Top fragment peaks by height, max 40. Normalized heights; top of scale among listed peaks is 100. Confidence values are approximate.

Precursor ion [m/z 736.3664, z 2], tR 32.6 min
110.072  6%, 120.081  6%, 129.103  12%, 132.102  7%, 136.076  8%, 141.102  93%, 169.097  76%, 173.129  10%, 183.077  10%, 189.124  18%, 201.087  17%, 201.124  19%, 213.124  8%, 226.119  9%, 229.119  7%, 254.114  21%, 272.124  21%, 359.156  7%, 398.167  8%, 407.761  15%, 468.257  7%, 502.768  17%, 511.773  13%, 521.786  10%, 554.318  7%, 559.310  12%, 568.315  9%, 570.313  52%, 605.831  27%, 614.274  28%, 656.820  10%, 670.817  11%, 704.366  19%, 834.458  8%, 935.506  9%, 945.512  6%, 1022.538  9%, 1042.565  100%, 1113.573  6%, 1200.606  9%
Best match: (ac)-ASASGAM(ox)AKHEQIL [strong, 90%]
PTMs: acetylation on the N-terminus and oxidation on M7
Chemical formula: C61H102N18O22S
Monoisotopic mass: 1470.7137 Da
Error: +3.1 ppm
Precursor neutral mass: 1470.718 Da
Order taken from the database: A1-S2, G5-Q12
Peak labels:
immonium H: 110.07
y1: 132.10
b2-H2O: 183.08
b2: 201.09
b3-H2O: 254.11
b3: 272.12
b4: 359.16
b5-H2O: 398.17
b12++: 614.27
b13++: 670.82
p-CH4SO++: 704.37
y10: 1113.57
y11: 1200.61

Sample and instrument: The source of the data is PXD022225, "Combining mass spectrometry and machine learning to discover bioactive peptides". In terms of species, the sample is from Mus musculus. Conditions of this sample: material: brain; strain: C57BL/KS; genotype: Lepr db/+; health: lean control; time: age 15 weeks. Sample preparation did not include digestion with a protease. Note that fragmentation was by HCD.